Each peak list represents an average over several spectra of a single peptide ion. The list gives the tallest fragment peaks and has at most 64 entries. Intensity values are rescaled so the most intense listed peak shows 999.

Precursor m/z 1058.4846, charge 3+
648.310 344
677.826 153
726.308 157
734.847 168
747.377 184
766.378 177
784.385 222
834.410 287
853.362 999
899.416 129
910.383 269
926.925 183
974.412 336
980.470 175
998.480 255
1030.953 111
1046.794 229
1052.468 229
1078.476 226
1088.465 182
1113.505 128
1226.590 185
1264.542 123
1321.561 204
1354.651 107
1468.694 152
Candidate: W(+15.99)VTQGPVDVDIGANPSAEGGEDESVDDTAVK
Estimated probability: 90%
Also possible: nothing close
Modified residues: oxidation on W1
Explained intensity: 85%
Peak identities: y6 (648.310) | y7 (747.377) | b7-H2O (766.378) | b7 (784.385) | y8 (834.410) | y17++ (853.362) | b8 (899.416) | y18++ (910.383) | y20++ (974.412) | b9-H2O (980.470) | b9 (998.480) | y21++ (1030.953) | prec-H2O+++ (1052.468) | y10 (1078.476) | y22++ (1088.465) | b10 (1113.505) | b11 (1226.590) | y12 (1264.542) | y13 (1321.561) | b13 (1354.651) | b14 (1468.694)

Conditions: This one is from Zea mays. The peptide ions were fragmented by CID.